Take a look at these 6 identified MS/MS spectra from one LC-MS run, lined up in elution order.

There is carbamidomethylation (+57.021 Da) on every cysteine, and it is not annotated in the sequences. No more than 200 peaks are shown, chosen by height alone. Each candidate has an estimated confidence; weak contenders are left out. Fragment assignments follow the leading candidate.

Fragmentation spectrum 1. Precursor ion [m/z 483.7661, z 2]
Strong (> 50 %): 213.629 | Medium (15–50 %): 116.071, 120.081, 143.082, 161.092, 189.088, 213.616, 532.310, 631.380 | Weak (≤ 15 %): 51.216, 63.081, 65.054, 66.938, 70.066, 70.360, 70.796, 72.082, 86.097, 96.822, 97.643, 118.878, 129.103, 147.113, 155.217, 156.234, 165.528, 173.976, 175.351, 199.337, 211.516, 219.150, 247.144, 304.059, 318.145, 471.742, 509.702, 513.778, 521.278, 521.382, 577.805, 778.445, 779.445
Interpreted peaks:
ion	m/z
immonium V	72.082
immonium F	120.081
y1-H2O	129.103
y1	147.113
a2	161.092
b2	189.088
b3-H2O	318.145
y5	532.310
y6	631.380
y7	778.445
y7 isotope	779.445
Match: STFVQSAVK (near certain)
Explained intensity: 37%; Protein match: chitinase (CNAG_03412, J9VT91)

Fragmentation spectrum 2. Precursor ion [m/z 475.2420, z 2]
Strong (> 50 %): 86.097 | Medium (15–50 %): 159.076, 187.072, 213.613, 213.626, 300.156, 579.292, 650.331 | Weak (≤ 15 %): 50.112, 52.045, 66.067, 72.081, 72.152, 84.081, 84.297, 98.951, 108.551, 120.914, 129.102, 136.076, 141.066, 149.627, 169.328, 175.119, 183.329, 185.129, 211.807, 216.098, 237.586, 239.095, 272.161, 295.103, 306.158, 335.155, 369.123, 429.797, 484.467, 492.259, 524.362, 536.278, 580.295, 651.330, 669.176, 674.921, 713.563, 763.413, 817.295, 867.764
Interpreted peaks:
ion	m/z
immonium V	72.081
immonium L/I	86.097
a2	159.076
y1	175.119
IA internal	185.129
b2	187.072
a3	272.161
b3	300.156
y2	306.158
y4	492.259
y5	579.292
y5 isotope	580.295
y6	650.331
y6 isotope	651.330
y7	763.413
Match: GEIASSVMR (near certain)
Explained intensity: 56%; Protein match: asparagine--tRNA ligase (CNAG_02418, J9VPU9)

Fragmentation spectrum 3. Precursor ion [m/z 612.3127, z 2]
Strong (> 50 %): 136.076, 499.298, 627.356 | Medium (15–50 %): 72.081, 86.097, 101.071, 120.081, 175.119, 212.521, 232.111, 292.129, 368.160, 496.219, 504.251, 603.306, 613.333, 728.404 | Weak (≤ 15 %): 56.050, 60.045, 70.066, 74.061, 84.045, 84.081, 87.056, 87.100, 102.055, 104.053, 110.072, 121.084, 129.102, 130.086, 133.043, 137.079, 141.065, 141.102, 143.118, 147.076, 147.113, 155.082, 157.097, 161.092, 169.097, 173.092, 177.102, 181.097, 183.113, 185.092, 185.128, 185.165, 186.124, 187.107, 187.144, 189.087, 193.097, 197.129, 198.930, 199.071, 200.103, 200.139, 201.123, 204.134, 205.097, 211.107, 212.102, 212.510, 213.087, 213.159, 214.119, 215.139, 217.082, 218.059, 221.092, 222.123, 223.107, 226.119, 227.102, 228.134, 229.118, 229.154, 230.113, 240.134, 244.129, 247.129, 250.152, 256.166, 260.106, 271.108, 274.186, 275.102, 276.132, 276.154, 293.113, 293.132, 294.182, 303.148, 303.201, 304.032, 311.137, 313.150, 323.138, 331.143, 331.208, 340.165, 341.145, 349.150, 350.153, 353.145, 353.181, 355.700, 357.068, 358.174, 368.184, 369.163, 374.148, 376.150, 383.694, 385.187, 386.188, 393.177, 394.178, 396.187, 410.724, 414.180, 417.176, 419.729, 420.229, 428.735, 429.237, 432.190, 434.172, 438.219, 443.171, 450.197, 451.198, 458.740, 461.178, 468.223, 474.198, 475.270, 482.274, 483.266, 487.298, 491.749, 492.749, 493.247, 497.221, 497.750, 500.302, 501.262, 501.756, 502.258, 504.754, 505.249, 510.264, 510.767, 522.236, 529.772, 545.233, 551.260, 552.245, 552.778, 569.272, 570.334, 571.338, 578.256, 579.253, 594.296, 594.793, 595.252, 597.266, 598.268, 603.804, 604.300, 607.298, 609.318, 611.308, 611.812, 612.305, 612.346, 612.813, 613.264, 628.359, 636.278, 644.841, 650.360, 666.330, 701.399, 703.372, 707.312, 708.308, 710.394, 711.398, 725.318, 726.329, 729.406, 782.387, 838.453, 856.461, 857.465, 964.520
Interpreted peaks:
ion	m/z
immonium P	70.066
immonium V	72.081
immonium T	74.061
immonium Q-NH3	84.045
immonium Q	101.071
immonium F	120.081
immonium F isotope	121.084
immonium Y	136.076
immonium Y isotope	137.079
AP-CO internal	141.102
AP internal	169.097
y1	175.119
a2	177.102
GY-CO internal	193.097
QV-CO internal	200.139
b2	205.097
QT-H2O internal	212.102
GY internal	221.092
PQ internal	226.119
QV internal	228.134
QT internal	230.113
y2	274.186
YQ internal	292.129
YQ internal isotope	293.132
a3	340.165
GYQ internal	349.150
GYQ internal isotope	350.153
y7-H2O++	355.700
QTGA internal	358.174
b3	368.160
b3 isotope	369.163
YQT internal	393.177
YQT internal isotope	394.178
y8-H2O++	419.729
y8-H2O++ isotope	420.229
y8++	428.735
y8++ isotope	429.237
GYQT internal	450.197
a4	468.223
y4-NH3	482.274
b4	496.219
b4 isotope	497.221
y4	499.298
y4 isotope	500.302
y9-H2O++	501.262
y9-NH3++	501.756
y9-NH3++ isotope	502.258
y9++	510.264
y9++ isotope	510.767
y10-H2O++	529.772
a5	569.272
y5	570.334
y5 isotope	571.338
b5-H2O	579.253
b5	597.266
b5 isotope	598.268
precursor-H2O++	603.306
precursor-H2O++ isotope	603.804
y6	627.356
y6 isotope	628.359
b6-H2O	636.278
b7-H2O	707.312
y7-H2O	710.394
y7-H2O isotope	711.398
b7	725.318
y7	728.404
y7 isotope	729.406
y8-H2O	838.453
y8	856.461
y8 isotope	857.465
Match: FGYQTGAPQVR (near certain)
Explained intensity: 60%; Protein match: Dihydrodipicolinate synthase (CNAG_04835, J9W055)

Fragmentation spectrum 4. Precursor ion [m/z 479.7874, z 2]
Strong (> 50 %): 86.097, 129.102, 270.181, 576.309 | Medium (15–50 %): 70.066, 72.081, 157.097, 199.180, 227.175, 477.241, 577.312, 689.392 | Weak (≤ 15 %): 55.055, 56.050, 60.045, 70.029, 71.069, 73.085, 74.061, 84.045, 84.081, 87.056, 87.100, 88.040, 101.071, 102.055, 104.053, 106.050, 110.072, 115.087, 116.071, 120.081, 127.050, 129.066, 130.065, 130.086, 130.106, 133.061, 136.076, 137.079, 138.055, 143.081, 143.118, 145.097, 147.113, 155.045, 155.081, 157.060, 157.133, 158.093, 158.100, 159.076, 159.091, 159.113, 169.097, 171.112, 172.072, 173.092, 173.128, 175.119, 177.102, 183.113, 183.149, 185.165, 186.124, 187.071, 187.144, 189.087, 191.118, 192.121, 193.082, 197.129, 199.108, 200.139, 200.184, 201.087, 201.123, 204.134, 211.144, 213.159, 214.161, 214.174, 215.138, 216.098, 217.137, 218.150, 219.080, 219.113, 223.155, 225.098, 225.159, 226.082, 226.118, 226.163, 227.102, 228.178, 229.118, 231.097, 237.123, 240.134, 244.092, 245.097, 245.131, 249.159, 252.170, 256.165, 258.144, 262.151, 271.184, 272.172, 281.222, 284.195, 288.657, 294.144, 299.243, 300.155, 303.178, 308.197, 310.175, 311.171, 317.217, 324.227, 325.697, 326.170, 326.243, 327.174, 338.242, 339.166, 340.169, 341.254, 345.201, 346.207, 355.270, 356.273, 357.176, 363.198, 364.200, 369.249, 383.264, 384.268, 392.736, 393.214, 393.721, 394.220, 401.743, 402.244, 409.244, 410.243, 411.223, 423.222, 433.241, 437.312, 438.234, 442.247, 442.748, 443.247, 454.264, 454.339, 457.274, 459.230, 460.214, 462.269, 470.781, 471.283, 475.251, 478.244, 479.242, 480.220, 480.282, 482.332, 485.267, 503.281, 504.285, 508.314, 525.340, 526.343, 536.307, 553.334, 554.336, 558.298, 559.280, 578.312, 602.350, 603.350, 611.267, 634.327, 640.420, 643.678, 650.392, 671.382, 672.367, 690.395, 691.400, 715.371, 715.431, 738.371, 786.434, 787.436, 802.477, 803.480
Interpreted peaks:
ion	m/z
immonium S	60.045
immonium V	72.081
immonium V isotope	73.085
immonium T	74.061
immonium L/I	86.097
immonium N	87.056
immonium L/I isotope	87.100
a2	129.102
a2 isotope	130.106
b2	157.097
y1-NH3	158.093
b2 isotope	158.100
y1	175.119
VL-CO internal	185.165
TS internal	189.087
LL-CO internal	199.180
LL-CO internal isotope	200.184
VL internal	213.159
VL internal isotope	214.161
NT internal	216.098
LL internal	227.175
LL internal isotope	228.178
b3-H2O	252.170
y2	262.151
b3	270.181
b3 isotope	271.184
y5++	288.657
VLL internal	326.243
y6++	345.201
a4	355.270
a4 isotope	356.273
y3	363.198
y3 isotope	364.200
b4	383.264
b4 isotope	384.268
y7-H2O++	392.736
y7++	401.743
y7++ isotope	402.244
a5	454.339
y4-H2O	459.230
y4-NH3	460.214
precursor-H2O++	470.781
precursor-H2O++ isotope	471.283
y4	477.241
y4 isotope	478.244
b5	482.332
y5-H2O	558.298
y5-NH3	559.280
y5	576.309
y5 isotope	577.312
y5 2nd isotope	578.312
y6-H2O	671.382
y6-NH3	672.367
y6	689.392
y6 isotope	690.395
y6 2nd isotope	691.400
y7	802.477
y7 isotope	803.480
Match: GVLLVNTSR (near certain)
Explained intensity: 66%; Protein match: D-lactate dehydrogenase (CNAG_00832, J9VFV7)

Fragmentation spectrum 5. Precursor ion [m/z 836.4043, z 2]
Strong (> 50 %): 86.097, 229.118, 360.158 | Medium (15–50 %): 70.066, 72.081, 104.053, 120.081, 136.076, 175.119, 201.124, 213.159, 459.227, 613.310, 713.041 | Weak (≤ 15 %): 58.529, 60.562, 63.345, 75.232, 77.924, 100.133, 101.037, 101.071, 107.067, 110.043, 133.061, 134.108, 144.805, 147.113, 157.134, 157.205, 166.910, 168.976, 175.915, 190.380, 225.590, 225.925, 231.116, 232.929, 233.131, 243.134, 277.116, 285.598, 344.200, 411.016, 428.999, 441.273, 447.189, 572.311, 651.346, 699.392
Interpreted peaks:
ion	m/z
immonium V	72.081
immonium L/I	86.097
immonium M	104.053
immonium F	120.081
y1	175.119
a2	201.124
VL internal	213.159
b2	229.118
MV internal	231.116
LMV internal	344.200
b3	360.158
b4	459.227
b5	572.311
y5	651.346
Match: DLMVLTTSCFDTIR (very likely)
Explained intensity: 55%; Protein match: 4-aminobutyrate transaminase (CNAG_02852, J9VQ60)

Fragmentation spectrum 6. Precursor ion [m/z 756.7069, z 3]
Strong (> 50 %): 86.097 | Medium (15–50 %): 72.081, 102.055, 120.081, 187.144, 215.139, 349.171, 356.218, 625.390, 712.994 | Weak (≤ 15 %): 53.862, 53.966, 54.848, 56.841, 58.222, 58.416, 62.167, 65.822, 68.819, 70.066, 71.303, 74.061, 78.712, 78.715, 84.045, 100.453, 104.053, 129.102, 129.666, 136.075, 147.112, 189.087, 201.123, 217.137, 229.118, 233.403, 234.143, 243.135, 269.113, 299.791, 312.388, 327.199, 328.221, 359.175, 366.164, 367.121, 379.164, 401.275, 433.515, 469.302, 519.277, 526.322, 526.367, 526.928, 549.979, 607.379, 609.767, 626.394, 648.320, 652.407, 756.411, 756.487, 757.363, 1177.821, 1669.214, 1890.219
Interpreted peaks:
ion	m/z
y1++	74.061
immonium E-H2O	84.045
immonium L/I	86.097
immonium E	102.055
immonium M	104.053
immonium F	120.081
y1-H2O	129.102
y1	147.112
a2	187.144
DI-CO internal	201.123
b2	215.139
DI internal	229.118
y2	234.143
IE internal	243.135
b3	328.221
y3	349.171
LMN internal	359.175
y5	519.277
y6	648.320
Match: TLLMNLFAESGNTDIEGIDSK (very likely)
Explained intensity: 49%; Protein match: Hydroxymethylglutaryl-CoA synthase (CNAG_03311, J9VPZ2)

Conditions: Taxon: Cryptococcus neoformans VNI. Sample details: strain: clinical isolate 2807 (VNI); material: cytoplasmic protein extract of yeast cells; medium: minimal medium. Digestion of the proteins employed trypsin. The instrument used was Q Exactive HF.